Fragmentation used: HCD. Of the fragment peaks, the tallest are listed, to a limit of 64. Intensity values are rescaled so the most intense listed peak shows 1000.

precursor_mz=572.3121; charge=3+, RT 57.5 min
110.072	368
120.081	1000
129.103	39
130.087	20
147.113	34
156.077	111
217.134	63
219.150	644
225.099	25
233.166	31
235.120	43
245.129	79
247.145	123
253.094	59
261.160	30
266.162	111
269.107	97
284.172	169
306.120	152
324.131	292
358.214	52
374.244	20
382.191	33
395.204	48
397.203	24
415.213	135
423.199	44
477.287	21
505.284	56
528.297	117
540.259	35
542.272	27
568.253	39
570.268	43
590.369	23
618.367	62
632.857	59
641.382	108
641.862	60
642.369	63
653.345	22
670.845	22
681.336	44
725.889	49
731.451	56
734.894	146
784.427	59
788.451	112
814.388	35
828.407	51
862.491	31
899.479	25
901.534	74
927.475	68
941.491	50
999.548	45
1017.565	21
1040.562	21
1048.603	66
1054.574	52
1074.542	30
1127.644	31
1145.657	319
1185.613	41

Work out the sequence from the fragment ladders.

The precursor has m/z 572.3121 and charge 3+, which gives a neutral mass of 1713.914 Da.

Take water plus a proton (19.018) as the start and read the y series from the C-terminus:
y1 147.113: +128.095 = K
y2 284.172: +137.059 = H
y3 415.213: +131.041 = M
y4 528.297: +113.084 = L/I
y5 641.382: +113.085 = L/I
y6 788.451: +147.069 = F
y7 901.534: +113.083 = L/I
y8 1048.603: +147.069 = F
y9 1145.657: +97.054 = P
Last y -> MH+ (whole peptide): 569.26 = an unresolved gap

b series, N-terminal end first, starting from the mass of a proton (1.007):
b2 247.145: +246.138 = perhaps F + V (order unknown)
b(n) 570.268: +323.123 = perhaps H + W (order unknown)
b(n) 814.388: +244.120 = perhaps F + P, or L/I + M (order unknown)
b(n) 927.475: +113.087 = L/I
b(n) 1074.542: +147.067 = F

What the steps support is <gap 246.138><gap 323.123>PFLFLLMHK; they leave the rest open. Any L could be I.

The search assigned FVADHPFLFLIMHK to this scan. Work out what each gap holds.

246.138 Da is FV, whose residues add up to 246.137.
323.123 Da is ADH, whose residues add up to 323.123.
Peptide mass: 1713.907 Da (calculated).

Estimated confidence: 99%
Fragment matches: H immonium = 110.072, F immonium = 120.081, y1-H2O+ = 129.103, y1-NH3+ = 130.087, y1+ = 147.113, int PF-CO = 217.134, a2+ = 219.150, int DH-CO = 225.099, int FL-CO = 233.166, int HP = 235.120, int PF = 245.129, b2+ = 247.145, int DH = 253.094, int FL = 261.160, y2-H2O+ = 266.162, int MH = 269.107, y2+ = 284.172, int ADH = 324.131, int PFL = 358.214, int LFL = 374.244, int HPF = 382.191, y3-H2O+ = 397.203, y3+ = 415.213, int VADH = 423.199, int PFLF = 505.284, y4+ = 528.297, a5+ = 542.272, b5+ = 570.268, int PFLFL = 618.367, y5+ = 641.382, y10++ = 641.862, y10++ M+1 = 642.369, y12-H2O++ = 725.889, int PFLFLI = 731.451, y12++ = 734.894, y13++ = 784.427, y6+ = 788.451, b7+ = 814.388, a8+ = 899.479, y7+ = 901.534, b8+ = 927.475, y8+ = 1048.603, b9+ = 1074.542, y9+ = 1145.657